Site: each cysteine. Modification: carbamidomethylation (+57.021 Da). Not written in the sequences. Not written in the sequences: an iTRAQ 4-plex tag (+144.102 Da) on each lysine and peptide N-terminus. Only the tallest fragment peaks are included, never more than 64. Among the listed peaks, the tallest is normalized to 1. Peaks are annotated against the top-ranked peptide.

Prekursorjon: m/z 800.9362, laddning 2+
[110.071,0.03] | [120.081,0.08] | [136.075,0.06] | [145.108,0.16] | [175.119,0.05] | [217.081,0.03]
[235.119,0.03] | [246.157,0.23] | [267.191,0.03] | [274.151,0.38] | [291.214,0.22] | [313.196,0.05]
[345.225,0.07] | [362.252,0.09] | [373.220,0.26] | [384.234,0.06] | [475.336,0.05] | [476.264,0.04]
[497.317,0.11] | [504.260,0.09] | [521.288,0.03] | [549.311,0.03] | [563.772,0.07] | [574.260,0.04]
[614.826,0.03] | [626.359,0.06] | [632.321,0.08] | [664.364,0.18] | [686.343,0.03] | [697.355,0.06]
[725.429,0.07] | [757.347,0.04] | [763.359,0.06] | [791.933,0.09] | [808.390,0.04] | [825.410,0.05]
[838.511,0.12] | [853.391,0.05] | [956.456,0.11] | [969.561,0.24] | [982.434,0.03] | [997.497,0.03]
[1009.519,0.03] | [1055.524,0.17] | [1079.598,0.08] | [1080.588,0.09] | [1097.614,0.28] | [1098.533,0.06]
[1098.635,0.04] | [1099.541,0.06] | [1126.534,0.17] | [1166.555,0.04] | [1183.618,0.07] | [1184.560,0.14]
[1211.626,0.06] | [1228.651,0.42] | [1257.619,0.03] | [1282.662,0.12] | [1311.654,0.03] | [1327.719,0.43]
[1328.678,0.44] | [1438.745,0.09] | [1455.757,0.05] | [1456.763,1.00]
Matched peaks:
- 291.21: y1 +K
- 362.25: y2 +A
- 475.34: y3 +L
- 626.36: y4 +E(+21.98)
- 725.43: y5 +V
- 838.51: y6 +L
- 969.56: y7 +M
- 1097.61: y8 +Q
- 549.31: y8^2
- 1228.65: y9 +M
- 614.83: y9^2
- 1327.72: y10 +V
- 664.36: y10^2
- 274.15: b1 +E
- 373.22: b2 +V
- 504.26: b3 +M
- 632.32: b4 +Q
- 763.36: b5 +M
- 1126.53: b8 +LVE(+21.98)
- 1079.60: y8-H2O
- 1080.59: y8-NH3
- 1211.63: y9-NH3
- 246.16: a1
- 345.23: a2
- 476.26: a3
- 791.93: p-H2O^2
- 145.11: tag ion
Candidate sequences:
1. EVMQMLVELAK and a sodium ion in place of a proton (+21.982 Da), position not fixed by the fragments, 90%
Neutral mass: 1599.858 Da

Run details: The sample derives from Mus musculus. For digestion, trypsin was used. Run on Q Exactive.